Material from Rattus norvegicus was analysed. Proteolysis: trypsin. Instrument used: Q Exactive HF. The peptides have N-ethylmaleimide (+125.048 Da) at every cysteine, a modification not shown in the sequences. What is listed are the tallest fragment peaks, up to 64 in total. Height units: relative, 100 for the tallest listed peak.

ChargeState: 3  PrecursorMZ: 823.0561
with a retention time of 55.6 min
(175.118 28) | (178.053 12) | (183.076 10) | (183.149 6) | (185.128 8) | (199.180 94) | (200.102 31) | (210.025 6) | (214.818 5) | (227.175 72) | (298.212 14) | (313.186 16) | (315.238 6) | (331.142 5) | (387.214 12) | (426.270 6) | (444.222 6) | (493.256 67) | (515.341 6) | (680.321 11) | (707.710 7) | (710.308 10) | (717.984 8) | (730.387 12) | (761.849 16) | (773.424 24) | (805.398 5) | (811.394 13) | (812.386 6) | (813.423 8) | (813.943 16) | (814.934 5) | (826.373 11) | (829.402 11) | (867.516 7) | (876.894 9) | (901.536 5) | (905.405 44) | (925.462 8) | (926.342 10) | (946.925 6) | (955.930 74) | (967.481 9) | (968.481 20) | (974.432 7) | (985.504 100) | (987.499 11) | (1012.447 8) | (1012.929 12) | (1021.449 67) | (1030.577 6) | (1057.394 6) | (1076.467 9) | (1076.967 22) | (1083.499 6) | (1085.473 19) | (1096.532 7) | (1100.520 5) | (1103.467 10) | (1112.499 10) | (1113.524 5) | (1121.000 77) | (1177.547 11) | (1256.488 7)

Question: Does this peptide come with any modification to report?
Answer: None to report.

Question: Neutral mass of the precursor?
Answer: Mass (neutral) 2466.146 Da, computed as (m/z − 1.00728) × 3.

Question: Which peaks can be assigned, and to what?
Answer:
  175.12 y1 +R
  515.34 y4 +ALR
  773.42 y6 +EE
  387.21 y6^2
  985.50 y8 +PD
  493.26 y8^2
  680.32 y11^2 +MQD
  761.85 y12^2 +Y
  826.37 y13^2 +E
  876.89 y14^2 +T
  905.41 y15^2 +G
  955.93 y16^2 +T
  1021.45 y17^2 +M
  1085.47 y18^2 +Q
  1121.00 y19^2 +A
  1177.55 y20^2 +L
  227.18 b2 +IL
  298.21 b3 +A
  426.27 b4 +Q
  968.48 y8-NH3
  1083.50 y9-NH3
  946.93 y16-H2O^2
  1012.45 y17-H2O^2
  1012.93 y17-NH3^2
  1076.47 y18-H2O^2
  1076.97 y18-NH3^2
  199.18 a2
  185.13 int. LA
  200.10 int. AQ
  313.19 int. LAQ
  331.14 int. AQM

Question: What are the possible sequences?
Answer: ILAQMTGTEYMQDPDEEALRR
Conf.: 0.99

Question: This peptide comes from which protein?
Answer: LIM domain binding 3 (Ldb3, A0A096MJ01), residues 322 to 342.

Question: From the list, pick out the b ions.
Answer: b2, b3 and b4.

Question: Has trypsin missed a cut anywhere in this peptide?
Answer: 1, namely after R20.